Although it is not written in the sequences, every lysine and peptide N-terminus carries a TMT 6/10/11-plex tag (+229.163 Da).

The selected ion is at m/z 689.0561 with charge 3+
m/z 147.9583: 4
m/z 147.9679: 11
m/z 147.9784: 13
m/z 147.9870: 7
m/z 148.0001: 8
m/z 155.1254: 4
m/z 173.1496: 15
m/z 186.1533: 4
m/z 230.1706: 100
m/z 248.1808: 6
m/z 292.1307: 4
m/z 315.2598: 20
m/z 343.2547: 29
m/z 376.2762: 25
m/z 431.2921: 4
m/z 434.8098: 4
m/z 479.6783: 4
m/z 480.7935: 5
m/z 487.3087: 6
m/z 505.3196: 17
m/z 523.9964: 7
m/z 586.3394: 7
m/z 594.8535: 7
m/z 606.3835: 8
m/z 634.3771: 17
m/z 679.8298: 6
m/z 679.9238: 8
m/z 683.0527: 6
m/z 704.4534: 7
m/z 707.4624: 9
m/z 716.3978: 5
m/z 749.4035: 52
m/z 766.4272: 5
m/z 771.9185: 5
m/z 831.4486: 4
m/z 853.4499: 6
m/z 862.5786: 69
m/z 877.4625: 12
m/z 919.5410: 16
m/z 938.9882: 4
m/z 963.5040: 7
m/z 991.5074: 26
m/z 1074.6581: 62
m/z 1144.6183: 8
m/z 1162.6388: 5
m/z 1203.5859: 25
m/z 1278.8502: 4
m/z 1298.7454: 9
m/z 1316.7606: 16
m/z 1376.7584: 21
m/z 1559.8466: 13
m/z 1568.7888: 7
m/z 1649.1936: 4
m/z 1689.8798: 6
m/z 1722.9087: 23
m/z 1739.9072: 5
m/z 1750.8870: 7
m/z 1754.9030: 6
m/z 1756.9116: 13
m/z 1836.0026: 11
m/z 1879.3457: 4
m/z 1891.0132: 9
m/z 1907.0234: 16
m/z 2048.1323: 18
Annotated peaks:
m/z 376.2762: y1
m/z 505.3196: y2
m/z 862.5786: y3
m/z 1074.6581: y5
m/z 594.8535: y6^2
m/z 1316.7606: y7
m/z 716.3978: y8^2
m/z 1559.8466: y9
m/z 1722.9087: y10
m/z 343.2547: b1
m/z 634.3771: b3
m/z 749.4035: b4
m/z 877.4625: b5
m/z 991.5074: b6
m/z 1203.5859: b8
m/z 1689.8798: b10
m/z 487.3087: y2-H2O
m/z 480.7935: y4-NH3^2
m/z 586.3394: y6-NH3^2
m/z 1298.7454: y7-H2O
m/z 853.4499: y10-NH3^2
m/z 771.9185: b9-H2O^2
m/z 315.2598: a1
m/z 606.3835: a3
m/z 683.0527: parent-H2O^3
m/z 292.1307: int YQ
m/z 230.1706: whole tag
Proposed sequence: LYQDQNPDKEK, 0.99
Modified residues: only the fixed ones
Explained intensity: 66%
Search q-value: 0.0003
Precursor neutral mass: 2064.146 Da

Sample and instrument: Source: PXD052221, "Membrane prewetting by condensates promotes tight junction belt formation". Taxon: Canis lupus familiaris. Conditions of this sample: strain: MDCK-II. Proteins were subjected to digestion with trypsin. Measured on Orbitrap Fusion Lumos.